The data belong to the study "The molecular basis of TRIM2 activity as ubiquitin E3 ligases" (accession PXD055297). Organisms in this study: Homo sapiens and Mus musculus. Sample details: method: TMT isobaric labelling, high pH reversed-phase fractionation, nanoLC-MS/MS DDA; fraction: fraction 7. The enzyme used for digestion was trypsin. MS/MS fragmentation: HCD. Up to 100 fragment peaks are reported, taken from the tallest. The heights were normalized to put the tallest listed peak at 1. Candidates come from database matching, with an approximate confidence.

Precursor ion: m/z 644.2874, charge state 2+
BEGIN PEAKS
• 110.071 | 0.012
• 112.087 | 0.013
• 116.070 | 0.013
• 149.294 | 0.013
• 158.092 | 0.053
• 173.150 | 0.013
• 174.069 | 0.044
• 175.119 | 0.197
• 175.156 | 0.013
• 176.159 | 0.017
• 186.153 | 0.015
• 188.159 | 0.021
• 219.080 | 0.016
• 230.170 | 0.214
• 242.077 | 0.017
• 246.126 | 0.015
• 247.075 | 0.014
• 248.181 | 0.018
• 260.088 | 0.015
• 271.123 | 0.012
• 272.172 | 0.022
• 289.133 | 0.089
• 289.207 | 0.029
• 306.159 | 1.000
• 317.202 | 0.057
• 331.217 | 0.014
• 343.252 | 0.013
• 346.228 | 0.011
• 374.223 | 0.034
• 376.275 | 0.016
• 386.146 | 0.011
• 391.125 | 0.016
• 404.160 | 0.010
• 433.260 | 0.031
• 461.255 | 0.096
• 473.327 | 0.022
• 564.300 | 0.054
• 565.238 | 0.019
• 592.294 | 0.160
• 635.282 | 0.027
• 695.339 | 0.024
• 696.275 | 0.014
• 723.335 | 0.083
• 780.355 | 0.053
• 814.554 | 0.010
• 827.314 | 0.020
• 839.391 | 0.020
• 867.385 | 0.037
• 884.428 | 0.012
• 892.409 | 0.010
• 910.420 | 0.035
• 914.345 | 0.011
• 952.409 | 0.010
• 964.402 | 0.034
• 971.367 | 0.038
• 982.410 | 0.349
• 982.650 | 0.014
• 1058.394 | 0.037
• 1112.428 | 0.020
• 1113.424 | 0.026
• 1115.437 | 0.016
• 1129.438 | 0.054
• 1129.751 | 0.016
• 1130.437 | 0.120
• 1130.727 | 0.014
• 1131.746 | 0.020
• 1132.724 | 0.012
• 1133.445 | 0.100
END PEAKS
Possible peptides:
  [TMT6plex]-SGSMMGSDMR (firm)
Modified residues: a TMT 6/10/11-plex tag on the N-terminus; Calculated monoisotopic mass: 1286.5620 Da; Explained intensity: 77%; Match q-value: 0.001; Neutral mass: 1286.560 Da; Order not shown by the fragments: none
Annotated peaks: 112.087 is immonium R-NH3, 158.092 is y1-NH3, 175.119 is y1, 219.080 is internal SM, 230.170 is tag ion, 242.077 is internal GSD-H2O, 247.075 is internal DM, 260.088 is internal GSD, 289.133 is y2-NH3, 289.207 is a1, 306.159 is y2, 317.202 is b1, 346.228 is a2, 374.223 is b2, 391.125 is internal MGSD, 404.160 is y3-NH3, 433.260 is a3, 461.255 is b3, 564.300 is a4, 565.238 is y5, 592.294 is b4, 635.282 is precursor-H2O²⁺, 695.339 is a5, 696.275 is y6, 723.335 is b5, 780.355 is b6, 827.314 is y7, 839.391 is a7, 867.385 is b7, 914.345 is y8, 964.402 is b8-H2O, 971.367 is y9, 982.410 is b8